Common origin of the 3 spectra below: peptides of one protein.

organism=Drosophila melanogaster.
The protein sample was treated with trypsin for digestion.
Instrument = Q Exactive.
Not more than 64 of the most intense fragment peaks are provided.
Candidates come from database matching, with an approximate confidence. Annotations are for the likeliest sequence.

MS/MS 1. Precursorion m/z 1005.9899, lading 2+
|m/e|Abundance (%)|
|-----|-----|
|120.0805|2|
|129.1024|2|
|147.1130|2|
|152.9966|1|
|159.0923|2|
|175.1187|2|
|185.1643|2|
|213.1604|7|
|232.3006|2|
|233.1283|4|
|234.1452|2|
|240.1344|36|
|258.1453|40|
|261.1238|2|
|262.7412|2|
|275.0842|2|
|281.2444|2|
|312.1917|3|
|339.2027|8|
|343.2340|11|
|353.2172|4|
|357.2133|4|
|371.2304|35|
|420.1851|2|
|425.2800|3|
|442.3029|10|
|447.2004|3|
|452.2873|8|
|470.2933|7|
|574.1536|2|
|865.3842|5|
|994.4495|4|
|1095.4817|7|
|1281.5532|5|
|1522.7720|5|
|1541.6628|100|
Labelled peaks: y1 = 147.1130, y2 = 234.1452, y8 = 865.3842, y9 = 994.4495, y10 = 1095.4817, y11 = 1281.5532, y13 = 1541.6628, b3 = 258.1453, b4 = 371.2304, b5 = 470.2933, y1-H2O = 129.1024, y4-NH3 = 447.2004, b3-H2O = 240.1344, b4-H2O = 353.2172, b5-H2O = 452.2873, a4 = 343.2340, a5 = 442.3029, VI-CO internal = 185.1643, VI internal = 213.1604, PY-CO internal = 233.1283, PY internal = 261.1238, imm W = 159.0923
Top candidate: GTVIVPYWTENDTATESK 99%

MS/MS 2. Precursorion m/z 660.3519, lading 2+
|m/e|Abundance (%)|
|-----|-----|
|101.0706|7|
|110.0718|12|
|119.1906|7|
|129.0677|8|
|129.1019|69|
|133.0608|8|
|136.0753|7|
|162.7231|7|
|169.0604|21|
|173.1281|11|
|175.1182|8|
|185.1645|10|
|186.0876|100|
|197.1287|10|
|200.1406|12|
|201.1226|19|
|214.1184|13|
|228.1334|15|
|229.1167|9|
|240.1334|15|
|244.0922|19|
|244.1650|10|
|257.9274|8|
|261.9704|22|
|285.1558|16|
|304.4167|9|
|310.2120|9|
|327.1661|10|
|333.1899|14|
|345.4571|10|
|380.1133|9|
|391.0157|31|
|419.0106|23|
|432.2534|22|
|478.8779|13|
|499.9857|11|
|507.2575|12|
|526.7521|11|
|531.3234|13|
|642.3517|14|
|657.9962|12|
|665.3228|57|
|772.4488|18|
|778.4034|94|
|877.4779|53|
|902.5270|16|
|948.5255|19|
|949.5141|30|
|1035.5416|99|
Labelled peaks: y2 = 333.1899, y4 = 507.2575, y6 = 665.3228, y7 = 778.4034, y8 = 877.4779, y9 = 948.5255, y10 = 1035.5416, b2 = 186.0876, b3 = 285.1558, y1-H2O = 129.1019, b2-NH3 = 169.0604, NV internal = 214.1184
Top candidate: ANVSAVLGTSSWK 99%

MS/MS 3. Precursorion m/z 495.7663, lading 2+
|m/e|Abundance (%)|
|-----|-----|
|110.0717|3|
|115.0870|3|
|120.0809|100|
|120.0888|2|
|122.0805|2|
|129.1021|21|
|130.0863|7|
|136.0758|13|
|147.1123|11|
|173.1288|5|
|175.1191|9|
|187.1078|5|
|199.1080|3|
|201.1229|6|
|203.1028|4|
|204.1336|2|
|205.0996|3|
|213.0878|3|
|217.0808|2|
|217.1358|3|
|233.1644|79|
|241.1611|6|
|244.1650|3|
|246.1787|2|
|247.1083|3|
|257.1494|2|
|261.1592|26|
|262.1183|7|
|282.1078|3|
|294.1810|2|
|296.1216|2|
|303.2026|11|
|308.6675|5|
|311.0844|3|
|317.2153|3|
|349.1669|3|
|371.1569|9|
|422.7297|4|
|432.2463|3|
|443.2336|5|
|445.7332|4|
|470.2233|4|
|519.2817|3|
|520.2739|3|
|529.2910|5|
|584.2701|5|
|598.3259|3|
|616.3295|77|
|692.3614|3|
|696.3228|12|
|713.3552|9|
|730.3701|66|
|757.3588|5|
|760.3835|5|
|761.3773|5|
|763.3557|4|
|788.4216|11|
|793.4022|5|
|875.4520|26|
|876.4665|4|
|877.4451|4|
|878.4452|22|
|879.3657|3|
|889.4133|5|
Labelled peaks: y1 = 147.1123, y2 = 246.1787, y3 = 303.2026, y4 = 432.2463, y5 = 519.2817, y6 = 616.3295, y6++ = 308.6675, y7 = 730.3701, y8 = 877.4451, b2 = 261.1592, y1-H2O = 129.1021, y1-NH3 = 130.0863, y6-H2O = 598.3259, y7-NH3 = 713.3552, a2 = 233.1644, SE internal = 217.0808, FN internal = 262.1183, PSEG internal = 371.1569, PSEGV internal = 470.2233, imm F = 120.0809
Top candidate: LFNPSEGVK 99%

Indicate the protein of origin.
Sodium/calcium exchanger Calx (Calx, Q9VDG5).

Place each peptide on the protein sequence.
LFNPSEGVK (529-537), GTVIVPYWTENDTATESK (585-602), ANVSAVLGTSSWK (709-721).

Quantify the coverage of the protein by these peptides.
Out of 950 residues, 40; that is 4%.